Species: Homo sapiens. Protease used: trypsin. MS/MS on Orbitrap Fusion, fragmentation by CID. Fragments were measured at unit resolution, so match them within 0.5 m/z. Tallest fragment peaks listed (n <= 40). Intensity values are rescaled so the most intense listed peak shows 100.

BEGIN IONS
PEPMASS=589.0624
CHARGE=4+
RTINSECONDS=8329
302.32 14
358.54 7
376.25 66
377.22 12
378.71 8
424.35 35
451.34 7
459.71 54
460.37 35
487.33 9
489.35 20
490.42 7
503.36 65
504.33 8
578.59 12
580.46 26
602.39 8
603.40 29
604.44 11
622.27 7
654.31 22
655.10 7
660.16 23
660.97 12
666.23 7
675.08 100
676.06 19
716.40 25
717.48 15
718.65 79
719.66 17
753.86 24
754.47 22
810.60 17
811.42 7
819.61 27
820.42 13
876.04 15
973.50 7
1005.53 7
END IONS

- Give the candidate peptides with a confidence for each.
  {"(tmt)-GPAFNMASPESDFGINLK(tmt)": 0.99}

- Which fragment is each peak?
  {"y_10++": 675.08, "y_11++": 718.65, "y_1": 376.25, "b_8++": 503.36, "b_7++": 459.71, "b_6++": 424.35, "y_3": 603.40, "y_13++ or b_14++": 819.61, "b_5 or y_4": 716.40, "y_12++": 753.86, "y_2": 489.35, "b_14-H2O++ or y_13-H2O++": 810.60, "b_15++": 876.04, "y_3++": 302.32, "y_1 iso1": 377.22, "y_3 iso1": 604.44, "b_4": 602.39, "b_8": 1005.53, "y_2 iso1": 490.42}

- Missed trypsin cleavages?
  None.

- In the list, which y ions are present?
  y1, y2, y3, y10, y11 and y12.